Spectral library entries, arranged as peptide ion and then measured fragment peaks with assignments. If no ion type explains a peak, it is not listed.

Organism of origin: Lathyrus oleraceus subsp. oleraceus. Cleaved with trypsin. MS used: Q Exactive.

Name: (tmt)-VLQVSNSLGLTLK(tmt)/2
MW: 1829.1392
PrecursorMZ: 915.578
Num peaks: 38
202.082 2 SN internal
230.170 100 tag ion
242.150 6 LQ internal
289.114 3 SNS internal
301.243 41 a1
329.239 58 b1
341.218 3 LQV internal
376.276 39 y1
414.328 7 a2
442.323 37 b2
489.360 20 y2
542.387 11 a3
570.381 64 b3
590.408 17 y3
641.455 7 a4
669.450 20 b4
703.491 9 y4
756.482 11 b5
760.513 23 y5
842.531 2 a6
852.514 2 b6-H2O
870.523 10 b6
873.594 6 y6
907.070 2 parent-NH3++
929.562 3 a7
939.551 2 b7-H2O
957.559 10 b7
960.627 7 y7
1052.629 3 b8-H2O
1070.639 4 b8
1074.673 5 y8
1127.664 10 b9
1161.708 16 y9
1240.749 3 b10
1260.777 4 y10
1341.795 3 b11
1501.910 7 y12
1830.148 25 parent
Match confidence: 99%

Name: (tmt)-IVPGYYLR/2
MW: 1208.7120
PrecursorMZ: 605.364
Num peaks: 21
112.087 5 imm R-NH3
136.076 75 imm Y
158.092 12 y1-NH3
175.119 46 y1
230.170 100 tag ion
271.176 7 y2-NH3
288.204 5 y2
315.259 23 a1
318.145 24 PGY internal
343.254 31 b1
414.329 4 a2
442.323 35 b2
481.209 9 PGYY internal
594.293 6 PGYYL internal
596.396 21 b4
731.467 11 a5
751.377 8 y6-NH3
759.461 13 b5
768.401 25 y6
867.469 7 y7
1209.714 25 parent
Match confidence: 99%